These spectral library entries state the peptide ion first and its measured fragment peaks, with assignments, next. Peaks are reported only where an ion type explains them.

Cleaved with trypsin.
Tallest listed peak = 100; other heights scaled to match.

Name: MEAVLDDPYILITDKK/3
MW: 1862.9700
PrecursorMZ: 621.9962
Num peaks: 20
129.102 52 y1-H2O
130.086 13 y1-NH3
136.076 40 Y immonium
147.112 20 y1
275.208 34 y2
300.154 8 EAV internal
344.144 35 LDD internal
374.206 12 PYI internal
390.234 15 y3
491.281 49 y4
545.828 43 y9 2+
603.340 8 y10 2+
604.364 45 y5
717.457 77 y6
774.332 20 b7
993.590 17 y8
1090.646 100 y9
1205.666 24 y10
1320.707 37 y11
1433.772 15 y12
Posterior probability: 99%

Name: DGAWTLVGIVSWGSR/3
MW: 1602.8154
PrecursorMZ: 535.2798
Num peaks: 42
143.118 11 GI-CO internal
145.060 3 a2
159.092 44 W immonium
159.113 2 VS-CO internal
171.112 5 GI internal
173.056 28 b2
175.119 11 y1
185.164 7 LV-CO internal
187.108 6 VS internal
187.145 10 TL-CO internal
213.159 3 LV internal
215.140 8 TL internal
216.098 2 a3
244.093 10 b3
244.617 7 y4-NH3 2+
245.122 2 y2-NH3
246.123 3 SW-CO internal
270.182 5 LVG internal
274.117 2 SW internal
288.135 3 y5-NH3 2+
296.643 2 y5 2+
302.143 5 y3-NH3
319.173 34 y3
488.227 2 y4-NH3
505.252 33 y4
513.211 8 b5-H2O
531.221 3 b5
575.257 2 y5-NH3
592.285 100 y5
626.295 11 b6-H2O
644.303 7 b6
673.342 3 y6-H2O
691.352 58 y6
725.364 3 b7-H2O
743.378 3 b7
772.395 6 a8
782.383 11 b8-H2O
800.399 15 b8
804.433 7 y7
861.459 39 y8
960.528 11 y9
1073.614 2 y10
Posterior probability: 99%

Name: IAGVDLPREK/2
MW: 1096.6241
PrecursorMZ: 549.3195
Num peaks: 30
84.045 6 E-H2O immonium
84.081 21 K-NH3 immonium
86.097 100 L/I immonium
88.040 3 D immonium
101.071 5 AG-CO internal
102.055 6 E immonium
129.066 5 AG internal
129.102 47 y1-H2O
130.086 9 y1-NH3
147.113 14 y1
157.097 6 GV internal
157.133 36 a2
185.128 34 b2
228.134 4 AGV internal
242.150 24 b3
258.144 10 y2-H2O
272.124 6 GVD internal
313.223 14 a4
341.220 3 b4
343.160 5 AGVD internal
379.213 4 y6 2+
428.747 3 y7 2+
456.249 5 b5
457.257 21 y8 2+
492.777 24 y9 2+
529.309 22 y4
642.393 22 y5
757.419 30 y6
913.510 35 y8
984.547 16 y9
Posterior probability: 99%

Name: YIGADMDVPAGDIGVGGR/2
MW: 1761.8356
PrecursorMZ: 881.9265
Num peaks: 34
136.076 14 Y immonium
171.112 1 IG internal
175.119 2 y1
242.149 2 IGA internal
244.093 3 GAD internal
247.075 1 DM internal
249.160 24 a2
277.154 10 b2
289.161 6 y3
334.176 10 b3
357.178 3 IGAD internal
362.102 3 DMD internal
377.218 2 a4
405.213 2 b4
445.250 4 y5
449.742 2 y10 2+
502.229 2 b5-H2O
520.241 5 b5
558.335 14 y6
651.277 2 b6
673.369 1 y7
730.388 4 y8
748.302 1 b7-H2O
766.305 7 b7
801.421 4 y9
837.385 2 a8
865.384 4 b8
898.473 100 y10
997.543 18 y11
1112.569 13 y12
1243.604 9 y13
1358.638 11 y14
1429.676 2 y15
1486.695 14 y16
Posterior probability: 99%

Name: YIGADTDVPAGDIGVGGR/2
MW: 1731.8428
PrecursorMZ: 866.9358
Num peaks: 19
136.076 12 Y immonium
175.119 15 y1
289.161 9 y3
445.251 8 y5
520.249 21 b5
558.336 54 y6
713.362 3 y8-NH3
718.306 6 b7-H2O
730.380 7 y8
736.325 26 b7
801.424 3 y9
835.392 34 b8
857.922 23 precursor-H2O 2+
898.474 100 y10
997.545 45 y11
1112.566 14 y12
1175.536 15 b12
1213.614 29 y13
1328.634 9 y14
Posterior probability: 90%